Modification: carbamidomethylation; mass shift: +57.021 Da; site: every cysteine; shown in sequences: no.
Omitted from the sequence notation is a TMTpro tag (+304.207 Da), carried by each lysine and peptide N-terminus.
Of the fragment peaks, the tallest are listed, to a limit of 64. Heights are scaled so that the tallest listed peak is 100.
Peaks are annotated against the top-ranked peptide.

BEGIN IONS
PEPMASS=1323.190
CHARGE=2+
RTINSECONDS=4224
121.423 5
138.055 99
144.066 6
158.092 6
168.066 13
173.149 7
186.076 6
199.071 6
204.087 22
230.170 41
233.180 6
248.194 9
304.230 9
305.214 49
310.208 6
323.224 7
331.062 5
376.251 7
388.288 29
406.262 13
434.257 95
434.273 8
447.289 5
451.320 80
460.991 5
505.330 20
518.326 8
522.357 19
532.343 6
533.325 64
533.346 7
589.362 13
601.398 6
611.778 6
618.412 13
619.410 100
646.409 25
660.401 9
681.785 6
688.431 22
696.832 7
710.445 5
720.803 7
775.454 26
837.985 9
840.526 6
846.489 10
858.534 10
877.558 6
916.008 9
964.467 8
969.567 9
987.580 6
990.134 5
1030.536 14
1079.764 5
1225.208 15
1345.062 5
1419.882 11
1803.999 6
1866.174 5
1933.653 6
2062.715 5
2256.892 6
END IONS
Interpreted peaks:
| m/z | ion |
|---|---|
| 451.320 | y1 |
| 522.357 | y2 |
| 619.410 | y3 |
| 434.257 | b1 |
| 533.325 | b2 |
| 646.409 | b3 |
| 775.454 | b4 |
| 846.489 | b5 |
| 601.398 | y3-H2O |
| 688.431 | y4-H3PO4 |
| 858.534 | y6-H3PO4 |
| 987.580 | y7-H3PO4 |
| 1419.882 | y8-H3PO4 |
| 710.445 | y8-H3PO4(2+) |
| 1030.536 | b7-H3PO4 |
| 406.262 | a1 |
| 505.330 | a2 |
| 618.412 | a3 |
| 305.214 | whole tag |
Match: EVIEAS(ph)DKEGLS(ph)PAK
Conf.: 99%
Formula: C91[13C]21H190N20[15N]6O41P2
Calculated monoisotopic mass: 2644.3584 Da
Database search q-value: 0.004
Neutral mass: 2644.365 Da
Stretches of unproven order: S6-S12

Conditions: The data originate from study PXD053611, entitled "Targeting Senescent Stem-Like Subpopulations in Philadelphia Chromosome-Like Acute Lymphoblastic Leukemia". Sampled organism(s): Mus musculus. The study looks for mechanisms of therapeutic escape in CRLF2-rearranged Ph-like acute lymphoblastic leukemia patient-derived xenografts treated in vivo with the JAK inhibitor ruxolitinib. Leukemia cells harvested at five treatment timepoints from two xenograft models were combined in one TMT16 phosphoproteomics pool. The pool was fractionated, and each run is one fraction. Conditions of this sample: run type: fraction series; material: leukemia cells from xenograft; health: CRLF2-rearranged Ph-like B-cell acute lymphoblastic leukemia; treatment: ruxolitinib in vivo; extract: TiO2 phosphopeptide enrichment; mixed channels: ruxolitinib 0, 3, 7, 28, 56 days in two xenograft models; fraction: 2. Cleaved with trypsin. Tandem mass spectra were obtained on Q Exactive HF by means of HCD fragmentation.